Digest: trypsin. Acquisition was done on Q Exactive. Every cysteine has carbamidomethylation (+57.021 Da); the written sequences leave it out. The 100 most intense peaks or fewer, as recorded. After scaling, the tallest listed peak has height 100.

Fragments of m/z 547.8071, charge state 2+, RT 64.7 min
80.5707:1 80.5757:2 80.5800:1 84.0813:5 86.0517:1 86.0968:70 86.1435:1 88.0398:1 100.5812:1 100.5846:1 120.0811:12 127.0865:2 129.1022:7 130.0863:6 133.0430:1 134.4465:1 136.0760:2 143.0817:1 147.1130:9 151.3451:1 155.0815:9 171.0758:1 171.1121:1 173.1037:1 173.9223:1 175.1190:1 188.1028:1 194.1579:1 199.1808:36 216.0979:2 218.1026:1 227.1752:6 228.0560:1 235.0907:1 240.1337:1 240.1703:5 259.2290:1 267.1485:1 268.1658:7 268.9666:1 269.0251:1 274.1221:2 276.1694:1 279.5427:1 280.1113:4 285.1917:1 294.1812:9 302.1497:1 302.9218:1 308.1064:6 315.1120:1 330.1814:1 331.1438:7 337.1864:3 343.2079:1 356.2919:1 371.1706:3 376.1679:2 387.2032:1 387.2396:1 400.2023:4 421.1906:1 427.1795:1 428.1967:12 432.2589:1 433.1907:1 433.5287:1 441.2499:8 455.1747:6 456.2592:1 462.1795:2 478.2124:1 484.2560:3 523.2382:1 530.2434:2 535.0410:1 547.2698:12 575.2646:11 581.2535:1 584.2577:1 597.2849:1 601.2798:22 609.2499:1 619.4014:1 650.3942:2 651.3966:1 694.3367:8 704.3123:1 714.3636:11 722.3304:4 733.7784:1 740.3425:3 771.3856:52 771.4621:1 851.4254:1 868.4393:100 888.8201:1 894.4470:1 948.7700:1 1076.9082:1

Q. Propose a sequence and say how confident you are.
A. ILPGICFFK (prob. 0.99)

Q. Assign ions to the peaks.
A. imm K-NH3 at 84.08, imm L/I at 86.10, imm F at 120.08, PG-CO internal at 127.09, y1-H2O at 129.10, y1-NH3 at 130.09, imm C(cam) at 133.04, y1 at 147.11, PG internal at 155.08, GI internal at 171.11, a2 at 199.18, b2 at 227.18, LPG internal at 268.17, IC internal at 274.12, y2-H2O at 276.17, CF-CO internal at 280.11, y2 at 294.18, CF internal at 308.11, GIC internal at 331.14, ICF internal at 421.19, PGIC internal at 428.20, y3 at 441.25, CFF internal at 455.17, GICF internal at 478.21, PGICF internal at 575.26, y4-NH3 at 584.26, y4 at 601.28, y5 at 714.36, PGICFF internal at 722.33, y6 at 771.39, y7 at 868.44

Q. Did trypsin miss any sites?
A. The peptide contains none.